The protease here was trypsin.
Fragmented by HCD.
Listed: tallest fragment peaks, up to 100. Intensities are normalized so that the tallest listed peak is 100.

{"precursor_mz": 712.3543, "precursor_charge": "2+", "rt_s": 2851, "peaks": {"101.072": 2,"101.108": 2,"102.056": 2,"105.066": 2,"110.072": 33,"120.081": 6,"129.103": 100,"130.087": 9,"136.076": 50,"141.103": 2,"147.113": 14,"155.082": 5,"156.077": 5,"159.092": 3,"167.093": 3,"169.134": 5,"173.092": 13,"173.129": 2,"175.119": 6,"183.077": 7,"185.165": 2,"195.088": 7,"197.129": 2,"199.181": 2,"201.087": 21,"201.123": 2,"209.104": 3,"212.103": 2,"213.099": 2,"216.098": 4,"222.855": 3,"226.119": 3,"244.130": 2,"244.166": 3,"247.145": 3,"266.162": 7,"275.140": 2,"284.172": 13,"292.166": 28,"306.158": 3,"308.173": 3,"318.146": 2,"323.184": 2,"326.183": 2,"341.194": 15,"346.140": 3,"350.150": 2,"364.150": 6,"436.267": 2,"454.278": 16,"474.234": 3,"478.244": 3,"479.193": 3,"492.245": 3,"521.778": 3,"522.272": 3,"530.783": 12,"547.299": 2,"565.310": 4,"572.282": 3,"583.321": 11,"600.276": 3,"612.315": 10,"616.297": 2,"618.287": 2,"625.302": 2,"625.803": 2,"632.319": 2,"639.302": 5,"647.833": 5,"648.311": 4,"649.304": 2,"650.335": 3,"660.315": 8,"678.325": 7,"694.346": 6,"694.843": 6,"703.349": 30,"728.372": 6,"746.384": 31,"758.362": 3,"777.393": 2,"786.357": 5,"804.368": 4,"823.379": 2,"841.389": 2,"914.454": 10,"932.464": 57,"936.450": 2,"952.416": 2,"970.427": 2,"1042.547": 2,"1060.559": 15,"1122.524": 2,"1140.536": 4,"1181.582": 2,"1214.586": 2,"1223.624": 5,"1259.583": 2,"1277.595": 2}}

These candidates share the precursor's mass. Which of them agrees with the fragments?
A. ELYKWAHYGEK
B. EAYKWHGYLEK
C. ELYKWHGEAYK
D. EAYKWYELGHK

Select D (EAYKWYELGHK). Match counts for b and y ions: 5 for A, 14 for B, 6 for C and 22 for D.

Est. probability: 99%
Peaks accounted for:
- immonium K, 101.108
- a1, 102.056
- immonium H, 110.072
- y1-H2O, 129.103
- y1-NH3, 130.087
- immonium Y, 136.076
- y1, 147.113
- immonium W, 159.092
- internal-GH-CO, 167.093
- a2, 173.092
- b2-H2O, 183.077
- internal-GH, 195.088
- b2, 201.087
- y2-H2O, 266.162
- y2, 284.172
- y5^2, 292.166
- internal-LGH, 308.173
- y3-H2O, 323.184
- y3, 341.194
- b3-H2O, 346.140
- internal-WY, 350.150
- b3, 364.150
- y4-H2O, 436.267
- y4, 454.278
- b4-H2O, 474.234
- internal-YKW, 478.244
- internal-WYE, 479.193
- b4, 492.245
- y8-H2O^2, 521.778
- y8-NH3^2, 522.272
- y8^2, 530.783
- y5-H2O, 565.310
- y5, 583.321
- y9^2, 612.315
- b10^2, 639.302
- y10^2, 647.833
- a5, 650.335
- b5-H2O, 660.315
- b5, 678.325
- p-H2O^2, 703.349
- y6-H2O, 728.372
- y6, 746.384
- b6-H2O, 823.379
- b6, 841.389
- y7-H2O, 914.454
- y7, 932.464
- b7-H2O, 952.416
- b7, 970.427
- y8-H2O, 1042.547
- y8, 1060.559
- b9-H2O, 1122.524
- b9, 1140.536
- y9, 1223.624
- b10-H2O, 1259.583
- b10, 1277.595